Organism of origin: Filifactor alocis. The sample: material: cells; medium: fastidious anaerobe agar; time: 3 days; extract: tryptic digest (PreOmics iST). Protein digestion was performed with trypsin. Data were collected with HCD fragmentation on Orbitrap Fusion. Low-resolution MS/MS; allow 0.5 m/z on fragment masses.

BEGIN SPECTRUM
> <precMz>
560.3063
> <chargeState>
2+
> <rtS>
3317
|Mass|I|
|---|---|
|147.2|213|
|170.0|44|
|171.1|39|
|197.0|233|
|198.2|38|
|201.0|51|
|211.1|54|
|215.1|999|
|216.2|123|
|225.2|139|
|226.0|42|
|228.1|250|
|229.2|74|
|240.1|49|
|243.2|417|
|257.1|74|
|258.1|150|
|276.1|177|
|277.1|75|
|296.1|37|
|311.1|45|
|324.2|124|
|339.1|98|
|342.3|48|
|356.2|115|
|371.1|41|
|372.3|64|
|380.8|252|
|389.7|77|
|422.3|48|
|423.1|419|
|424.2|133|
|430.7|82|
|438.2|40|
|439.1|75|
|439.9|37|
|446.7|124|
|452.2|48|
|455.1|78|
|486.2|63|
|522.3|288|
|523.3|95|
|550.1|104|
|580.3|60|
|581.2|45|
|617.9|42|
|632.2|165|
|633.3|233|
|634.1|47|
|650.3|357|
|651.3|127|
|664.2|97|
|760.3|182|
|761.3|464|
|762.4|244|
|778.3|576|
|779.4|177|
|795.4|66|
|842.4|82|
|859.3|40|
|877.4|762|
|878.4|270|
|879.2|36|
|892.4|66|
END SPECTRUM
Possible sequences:
* EIVQQVFEK | 99%
PTMs: none; Theoretical neutral mass: 1118.5972 Da; Matched intensity: 71%; Bonds covered: 7 of 8; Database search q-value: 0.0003; Protein: Glutaredoxin (HMPREF0389_01411, D6GTH3); Position in protein: 77-85; Neutral mass: 1118.598 Da; Order not fixed by the main ion series: E1-I2
Interpreted peaks: 215.1 (a2), 877.4 (y7), 778.3 (y6), 761.3 (y6-NH3), 423.1 (y3), 243.2 (b2), 650.3 (y5), 522.3 (y4), 878.4 (y7 isotope), 380.8 (y6-H2O++), 762.4 (y6-NH3 isotope), 633.3 (y5-NH3), 147.2 (y1), 760.3 (y6-H2O), 779.4 (y6 isotope), 276.1 (y2), 258.1 (y2-H2O), 225.2 (b2-H2O), 424.2 (y3 isotope), 651.3 (y5 isotope), 324.2 (b3-H2O), 523.3 (y4 isotope), 389.7 (y6++), 580.3 (b5-H2O), 342.3 (b3), 452.2 (b4-H2O), 859.3 (y7-H2O)